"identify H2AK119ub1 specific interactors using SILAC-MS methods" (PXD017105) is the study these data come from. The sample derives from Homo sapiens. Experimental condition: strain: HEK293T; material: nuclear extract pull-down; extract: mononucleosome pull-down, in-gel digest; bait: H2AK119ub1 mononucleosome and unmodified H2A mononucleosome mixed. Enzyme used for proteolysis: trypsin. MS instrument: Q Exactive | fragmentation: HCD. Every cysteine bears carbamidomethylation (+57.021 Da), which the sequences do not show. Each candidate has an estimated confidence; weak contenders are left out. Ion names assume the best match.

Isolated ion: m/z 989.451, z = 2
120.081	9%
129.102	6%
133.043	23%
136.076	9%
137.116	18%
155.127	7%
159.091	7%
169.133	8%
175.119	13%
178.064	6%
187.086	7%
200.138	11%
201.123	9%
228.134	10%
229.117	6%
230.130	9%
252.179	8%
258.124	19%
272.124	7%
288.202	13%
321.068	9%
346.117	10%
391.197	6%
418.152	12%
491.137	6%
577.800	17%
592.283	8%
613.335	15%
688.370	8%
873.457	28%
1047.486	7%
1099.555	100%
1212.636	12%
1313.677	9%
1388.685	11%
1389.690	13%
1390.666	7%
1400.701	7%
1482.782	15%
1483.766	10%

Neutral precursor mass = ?
1976.887 Da, obtained as 2 × (m/z − 1.00728).

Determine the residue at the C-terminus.
Arginine [R].

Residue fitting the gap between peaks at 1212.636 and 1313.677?
The gap amounts to 101.041; the matching residue is threonine (T) at residue mass 101.048.

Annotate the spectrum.
175.119	y1
592.283	y5
873.457	y8
1099.555	y10
1212.636	y11
1313.677	y12
1400.701	y13
258.124	b2
418.152	b3
230.130	a2
201.123	internal IS
321.068	internal CC
133.043	immonium C(cam)
159.091	immonium W

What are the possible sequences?
AWCCSTLPEPAICGISR
Estimated probability: 99%
Alternative assignments: none

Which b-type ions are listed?
b2 and b3.

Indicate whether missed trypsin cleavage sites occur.
No missed cleavages.